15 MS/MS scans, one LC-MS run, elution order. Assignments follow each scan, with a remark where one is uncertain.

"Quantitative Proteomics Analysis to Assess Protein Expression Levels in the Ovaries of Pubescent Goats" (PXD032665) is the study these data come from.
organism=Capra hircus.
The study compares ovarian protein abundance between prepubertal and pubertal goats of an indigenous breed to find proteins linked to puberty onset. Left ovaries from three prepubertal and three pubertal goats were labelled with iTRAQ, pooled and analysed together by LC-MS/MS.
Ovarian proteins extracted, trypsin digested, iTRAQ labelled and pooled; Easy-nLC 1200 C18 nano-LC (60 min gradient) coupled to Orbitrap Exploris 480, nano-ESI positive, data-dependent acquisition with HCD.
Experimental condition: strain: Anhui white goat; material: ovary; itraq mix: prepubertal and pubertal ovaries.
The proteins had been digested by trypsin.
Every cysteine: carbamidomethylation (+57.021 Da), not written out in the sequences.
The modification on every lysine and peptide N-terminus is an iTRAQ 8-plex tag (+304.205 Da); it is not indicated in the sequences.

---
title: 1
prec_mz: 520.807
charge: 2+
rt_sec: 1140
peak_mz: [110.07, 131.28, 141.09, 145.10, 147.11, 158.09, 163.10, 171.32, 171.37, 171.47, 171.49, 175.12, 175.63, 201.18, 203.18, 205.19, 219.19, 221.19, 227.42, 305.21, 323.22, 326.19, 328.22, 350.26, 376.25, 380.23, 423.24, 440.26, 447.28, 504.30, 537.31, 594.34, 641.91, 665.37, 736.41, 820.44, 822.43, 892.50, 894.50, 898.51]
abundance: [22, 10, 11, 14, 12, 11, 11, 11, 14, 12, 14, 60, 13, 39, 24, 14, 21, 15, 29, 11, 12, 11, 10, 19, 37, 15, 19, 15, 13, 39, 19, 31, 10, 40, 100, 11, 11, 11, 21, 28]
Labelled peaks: 158.09 [y1-NH3]; 175.12 [y1]; 326.19 [y3-NH3]; 376.25 [b1]; 423.24 [y4-NH3]; 440.26 [y4]; 447.28 [b2]; 504.30 [b3]; 537.31 [y5]; 594.34 [y6]; 665.37 [y7]
Top candidate: AAGPPPAR
Estimated confidence: likely
Could also be: none

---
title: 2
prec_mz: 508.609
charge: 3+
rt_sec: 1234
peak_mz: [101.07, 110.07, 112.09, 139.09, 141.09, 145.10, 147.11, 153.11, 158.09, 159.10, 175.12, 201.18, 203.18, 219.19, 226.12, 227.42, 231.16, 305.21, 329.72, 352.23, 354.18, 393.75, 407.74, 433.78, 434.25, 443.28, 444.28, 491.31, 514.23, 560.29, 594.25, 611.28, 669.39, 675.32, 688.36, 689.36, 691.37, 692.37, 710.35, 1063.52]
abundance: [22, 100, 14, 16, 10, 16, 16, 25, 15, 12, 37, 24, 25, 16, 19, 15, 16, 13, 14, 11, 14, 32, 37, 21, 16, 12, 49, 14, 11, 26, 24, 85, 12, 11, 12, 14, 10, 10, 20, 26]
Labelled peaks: no ion series assigned
Top candidate: no reliable match

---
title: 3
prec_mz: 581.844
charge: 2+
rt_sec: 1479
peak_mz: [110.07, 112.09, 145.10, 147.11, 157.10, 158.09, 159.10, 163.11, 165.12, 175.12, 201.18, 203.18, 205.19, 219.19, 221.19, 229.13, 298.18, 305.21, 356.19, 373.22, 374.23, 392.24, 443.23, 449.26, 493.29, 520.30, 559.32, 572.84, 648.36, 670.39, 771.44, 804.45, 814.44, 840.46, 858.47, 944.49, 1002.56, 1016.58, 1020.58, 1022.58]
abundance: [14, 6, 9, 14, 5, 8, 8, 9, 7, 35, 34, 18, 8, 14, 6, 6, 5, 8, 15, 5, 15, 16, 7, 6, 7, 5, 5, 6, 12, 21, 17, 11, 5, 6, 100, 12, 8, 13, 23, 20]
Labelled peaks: 112.09 [imm(R-NH3)]; 158.09 [y1-NH3]; 175.12 [y1]; 229.13 [y2-NH3]; 305.21 [intact tag]; 356.19 [int GAQV]; 392.24 [b1]; 449.26 [b2]; 520.30 [b3]; 572.84 [p-H2O 2+]; 648.36 [b4]; 771.44 [y8]; 804.45 [b6]
Top candidate: SGAQVGLAR
Estimated confidence: very likely
Could also be: none
Bond coverage: 6 of 8
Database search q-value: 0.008

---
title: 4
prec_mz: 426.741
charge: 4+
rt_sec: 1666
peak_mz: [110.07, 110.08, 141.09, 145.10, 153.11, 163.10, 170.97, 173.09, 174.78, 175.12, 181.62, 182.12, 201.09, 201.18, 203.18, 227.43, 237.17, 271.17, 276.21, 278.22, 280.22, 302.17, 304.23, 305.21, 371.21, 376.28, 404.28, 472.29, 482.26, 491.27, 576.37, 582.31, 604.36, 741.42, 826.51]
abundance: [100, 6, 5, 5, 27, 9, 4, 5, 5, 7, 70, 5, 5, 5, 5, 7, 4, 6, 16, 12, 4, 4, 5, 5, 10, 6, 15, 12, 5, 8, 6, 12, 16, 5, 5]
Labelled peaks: 110.07 [imm(H)]; 173.09 [int AE-CO]; 175.12 [y1]; 201.09 [int AE]; 271.17 [b2 2+]; 305.21 [intact tag]; 371.21 [b4 2+]; 376.28 [a1]; 404.28 [b1]; 472.29 [y4]; 482.26 [y8 2+]; 582.31 [y10 2+]; 741.42 [b4]
Top candidate: VHAETFSRPLSR
Estimated confidence: toss-up
Could also be: none

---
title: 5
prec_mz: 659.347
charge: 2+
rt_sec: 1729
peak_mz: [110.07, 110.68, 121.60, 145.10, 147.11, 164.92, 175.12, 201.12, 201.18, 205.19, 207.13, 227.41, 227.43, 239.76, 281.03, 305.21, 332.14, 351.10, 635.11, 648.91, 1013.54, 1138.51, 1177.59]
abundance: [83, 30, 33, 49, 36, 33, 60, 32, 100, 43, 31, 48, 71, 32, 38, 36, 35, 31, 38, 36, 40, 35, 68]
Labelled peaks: no ion series assigned
Top candidate: no peptide assigned

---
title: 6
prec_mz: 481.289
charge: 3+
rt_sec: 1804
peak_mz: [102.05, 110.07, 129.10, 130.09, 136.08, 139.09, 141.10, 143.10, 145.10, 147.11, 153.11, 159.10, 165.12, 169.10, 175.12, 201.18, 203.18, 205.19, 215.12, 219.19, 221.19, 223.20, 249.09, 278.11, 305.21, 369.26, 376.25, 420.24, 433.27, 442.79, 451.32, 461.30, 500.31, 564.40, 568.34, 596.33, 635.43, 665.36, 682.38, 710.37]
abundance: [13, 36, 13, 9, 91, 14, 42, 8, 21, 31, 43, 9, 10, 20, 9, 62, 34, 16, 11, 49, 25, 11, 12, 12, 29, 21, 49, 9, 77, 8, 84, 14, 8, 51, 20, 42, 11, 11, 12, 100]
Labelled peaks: no ion series assigned
Top candidate: no reliable match

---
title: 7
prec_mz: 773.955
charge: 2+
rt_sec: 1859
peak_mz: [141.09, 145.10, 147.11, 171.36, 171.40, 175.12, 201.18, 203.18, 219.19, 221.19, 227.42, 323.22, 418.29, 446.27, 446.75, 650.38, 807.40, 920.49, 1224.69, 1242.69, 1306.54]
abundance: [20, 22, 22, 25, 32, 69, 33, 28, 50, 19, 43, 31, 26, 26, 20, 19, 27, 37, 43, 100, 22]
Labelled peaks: no ion series assigned
Top candidate: unknown

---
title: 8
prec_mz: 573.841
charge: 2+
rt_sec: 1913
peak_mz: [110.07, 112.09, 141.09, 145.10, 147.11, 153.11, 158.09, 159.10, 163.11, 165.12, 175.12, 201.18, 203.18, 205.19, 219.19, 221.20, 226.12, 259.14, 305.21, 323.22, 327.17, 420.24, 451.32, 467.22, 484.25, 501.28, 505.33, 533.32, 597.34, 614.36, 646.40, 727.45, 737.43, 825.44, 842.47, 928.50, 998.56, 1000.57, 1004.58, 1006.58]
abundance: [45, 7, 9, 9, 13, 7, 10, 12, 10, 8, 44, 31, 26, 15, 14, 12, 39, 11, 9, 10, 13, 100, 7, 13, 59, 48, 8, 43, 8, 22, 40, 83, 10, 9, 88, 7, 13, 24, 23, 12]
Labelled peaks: 112.09 [imm(R-NH3)]; 158.09 [y1-NH3]; 175.12 [y1]; 226.12 [int PQ]; 259.14 [y2-NH3]; 327.17 [int PQT]; 420.24 [b1]; 484.25 [y4-NH3]; 501.28 [y4]; 505.33 [a2]; 533.32 [b2]; 597.34 [y5-NH3]; 614.36 [y5]; 646.40 [b3]; 727.45 [y6]
Top candidate: DILPQTR
Estimated confidence: toss-up
Could also be: none

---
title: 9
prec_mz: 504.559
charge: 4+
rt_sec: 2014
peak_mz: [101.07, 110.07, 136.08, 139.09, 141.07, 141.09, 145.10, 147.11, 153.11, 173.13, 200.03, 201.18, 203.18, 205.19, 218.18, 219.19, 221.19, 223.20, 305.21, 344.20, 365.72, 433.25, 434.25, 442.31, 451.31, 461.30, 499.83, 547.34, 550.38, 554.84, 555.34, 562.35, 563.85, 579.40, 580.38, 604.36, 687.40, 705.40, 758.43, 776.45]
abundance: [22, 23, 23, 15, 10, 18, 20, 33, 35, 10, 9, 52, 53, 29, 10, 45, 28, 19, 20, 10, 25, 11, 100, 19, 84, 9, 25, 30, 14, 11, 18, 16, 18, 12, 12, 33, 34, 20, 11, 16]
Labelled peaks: 101.07 [imm(Q)]; 305.21 [intact tag]; 434.25 [b1]; 442.31 [y2 2+]; 451.31 [y1]; 499.83 [y3 2+]; 547.34 [b2]; 554.84 [y4-H2O 2+]; 555.34 [y4-NH3 2+]; 563.85 [y4 2+]; 604.36 [b3]; 687.40 [b4-H2O]; 705.40 [b4]; 758.43 [b5-H2O]; 776.45 [b5]
Top candidate: ELGTALQDKK
Estimated confidence: near certain
Could also be: none
Bond coverage: 9 of 9
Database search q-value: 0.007

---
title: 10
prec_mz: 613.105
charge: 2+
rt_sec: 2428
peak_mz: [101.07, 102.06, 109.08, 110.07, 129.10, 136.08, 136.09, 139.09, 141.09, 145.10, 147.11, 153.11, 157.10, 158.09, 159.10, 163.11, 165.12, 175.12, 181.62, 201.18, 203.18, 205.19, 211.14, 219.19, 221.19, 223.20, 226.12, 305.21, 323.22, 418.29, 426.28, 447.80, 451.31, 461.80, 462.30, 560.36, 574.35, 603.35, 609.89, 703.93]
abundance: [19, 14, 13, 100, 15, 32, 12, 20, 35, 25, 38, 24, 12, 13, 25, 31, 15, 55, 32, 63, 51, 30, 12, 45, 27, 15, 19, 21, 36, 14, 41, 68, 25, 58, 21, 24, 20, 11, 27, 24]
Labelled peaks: no ion series assigned
Top candidate: unassigned

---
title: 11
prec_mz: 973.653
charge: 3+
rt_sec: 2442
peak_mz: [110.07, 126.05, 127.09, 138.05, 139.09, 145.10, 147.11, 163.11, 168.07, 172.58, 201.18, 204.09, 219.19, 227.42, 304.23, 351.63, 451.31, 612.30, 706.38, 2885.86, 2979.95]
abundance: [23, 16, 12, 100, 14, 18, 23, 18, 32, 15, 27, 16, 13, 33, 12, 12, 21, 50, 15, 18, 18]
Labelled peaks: no ion series assigned
Top candidate: unassigned

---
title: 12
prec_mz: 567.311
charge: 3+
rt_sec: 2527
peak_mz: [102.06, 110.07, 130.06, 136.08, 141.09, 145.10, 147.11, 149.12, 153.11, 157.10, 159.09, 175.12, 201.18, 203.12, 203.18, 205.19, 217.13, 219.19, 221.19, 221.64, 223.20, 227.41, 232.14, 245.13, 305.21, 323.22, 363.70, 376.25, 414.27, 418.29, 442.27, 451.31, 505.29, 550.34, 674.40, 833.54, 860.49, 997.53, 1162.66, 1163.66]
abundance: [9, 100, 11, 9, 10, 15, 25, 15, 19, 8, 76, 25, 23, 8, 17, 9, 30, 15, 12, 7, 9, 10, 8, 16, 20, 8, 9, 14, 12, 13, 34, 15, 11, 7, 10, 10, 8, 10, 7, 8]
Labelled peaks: no ion series assigned
Top candidate: unidentified

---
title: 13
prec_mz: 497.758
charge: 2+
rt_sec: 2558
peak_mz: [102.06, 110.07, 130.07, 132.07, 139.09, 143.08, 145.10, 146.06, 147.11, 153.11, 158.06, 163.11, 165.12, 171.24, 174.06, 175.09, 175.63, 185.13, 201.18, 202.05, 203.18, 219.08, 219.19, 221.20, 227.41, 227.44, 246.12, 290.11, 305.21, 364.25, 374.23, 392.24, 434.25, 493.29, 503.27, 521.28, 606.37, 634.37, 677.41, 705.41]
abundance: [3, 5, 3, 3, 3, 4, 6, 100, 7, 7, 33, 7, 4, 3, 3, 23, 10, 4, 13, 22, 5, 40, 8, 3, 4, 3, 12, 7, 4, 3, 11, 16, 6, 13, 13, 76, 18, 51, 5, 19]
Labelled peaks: no ion series assigned
Top candidate: no peptide assigned

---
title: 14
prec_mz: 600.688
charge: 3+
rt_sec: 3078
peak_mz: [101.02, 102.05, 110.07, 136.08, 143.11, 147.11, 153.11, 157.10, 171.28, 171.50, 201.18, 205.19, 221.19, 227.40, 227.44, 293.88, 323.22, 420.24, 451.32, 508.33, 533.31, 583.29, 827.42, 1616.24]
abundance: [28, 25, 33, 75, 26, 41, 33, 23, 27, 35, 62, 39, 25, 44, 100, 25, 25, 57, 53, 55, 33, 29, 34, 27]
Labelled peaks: no ion series assigned
Top candidate: unknown

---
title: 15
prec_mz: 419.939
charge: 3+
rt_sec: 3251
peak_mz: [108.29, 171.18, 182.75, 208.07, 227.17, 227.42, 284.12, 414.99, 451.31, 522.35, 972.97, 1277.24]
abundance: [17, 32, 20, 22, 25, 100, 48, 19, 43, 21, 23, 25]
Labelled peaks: no ion series assigned
Top candidate: unknown